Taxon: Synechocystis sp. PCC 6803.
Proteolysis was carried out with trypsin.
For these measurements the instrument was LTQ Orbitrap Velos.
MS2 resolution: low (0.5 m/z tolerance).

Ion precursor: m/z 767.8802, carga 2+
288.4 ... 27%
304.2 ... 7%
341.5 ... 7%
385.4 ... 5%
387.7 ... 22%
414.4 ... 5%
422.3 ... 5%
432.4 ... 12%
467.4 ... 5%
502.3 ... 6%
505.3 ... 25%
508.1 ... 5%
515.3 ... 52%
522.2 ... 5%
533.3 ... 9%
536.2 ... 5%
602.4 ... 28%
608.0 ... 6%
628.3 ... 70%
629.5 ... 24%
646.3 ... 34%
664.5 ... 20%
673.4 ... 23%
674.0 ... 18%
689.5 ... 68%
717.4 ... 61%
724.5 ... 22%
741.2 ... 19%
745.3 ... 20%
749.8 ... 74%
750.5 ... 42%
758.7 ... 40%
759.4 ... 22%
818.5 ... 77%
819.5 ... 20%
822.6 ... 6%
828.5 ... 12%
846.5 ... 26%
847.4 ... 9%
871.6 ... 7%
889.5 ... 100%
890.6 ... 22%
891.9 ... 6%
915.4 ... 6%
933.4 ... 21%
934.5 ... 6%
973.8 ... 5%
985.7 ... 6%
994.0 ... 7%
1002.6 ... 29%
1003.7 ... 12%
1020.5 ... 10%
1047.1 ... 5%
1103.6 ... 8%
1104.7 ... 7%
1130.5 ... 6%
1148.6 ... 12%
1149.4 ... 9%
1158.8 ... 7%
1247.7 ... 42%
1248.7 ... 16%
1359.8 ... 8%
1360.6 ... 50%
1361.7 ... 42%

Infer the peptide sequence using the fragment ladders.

The precursor at m/z 767.8802 with charge 2+ has a neutral mass of 1533.746 Da.

y ladder as read from the C-terminus, with water plus a proton (19.018) as the base:
y ion 515.3: +496.3 = a stretch of undetermined residues
y ion 602.4: +87.1 = S
y ion 689.5: +87.1 = S
y ion 818.5: +129.0 = E
y ion 889.5: +71.0 = A
y ion 1002.6: +113.1 = L/I
y ion 1103.6: +101.0 = T
From the final y ion to the whole peptide (MH+): 431.2 = a stretch of undetermined residues

From a start of one proton (1.007), the b ions read from the N-terminal end:
b ion 304.2: +303.2 = maybe F + R, or M(+15.99) + R; order not shown
b ion 533.3: +229.1 = maybe D + N, or K/Q + T; order not shown
b ion 646.3: +113.0 = L/I
b ion 717.4: +71.1 = A
b ion 846.5: +129.1 = E
b ion 933.4: +86.9 = S
b ion 1020.5: +87.1 = S
b ion 1148.6: +128.1 = K/Q
b ion 1247.7: +99.1 = V
b ion 1360.6: +112.9 = L/I
Remaining mass between the last b ion and MH+ - H2O: 156.1 = R

Between the cleavages of b 304.2 and y 1103.6, by the precursor mass: 128.0 = K/Q

These steps get as far as {303.2}(K/Q)TLAESS(K/Q)VLR, leaving the gaps open. L = Leu or Ile.

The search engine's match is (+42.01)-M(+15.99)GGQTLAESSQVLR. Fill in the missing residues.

Gap 303.2 -> (+42.01)-M(+15.99)GG (303.089)
Total: 1533.746 Da calculated, 1533.746 Da from the precursor.

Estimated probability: 99%
Ions assigned:
304.2  b3
505.3  a5
515.3  y4
533.3  b5
602.4  y5
628.3  b6-H2O
646.3  b6
664.5  y13-H2O^2
673.4  y13^2
689.5  y6
717.4  b7
758.7  prec-H2O^2
818.5  y7
819.5  y7 M+1
846.5  b8
847.4  b8 M+1
871.6  y8-H2O
889.5  y8
890.6  y8 M+1
915.4  b9-H2O
933.4  b9
934.5  b9 M+1
985.7  y9-NH3
1002.6  y9
1003.7  y9 M+1
1020.5  b10
1103.6  y10
1104.7  y10 M+1
1130.5  b11-H2O
1148.6  b11
1247.7  b12
1248.7  b12 M+1
1360.6  b13
1361.7  b13 M+1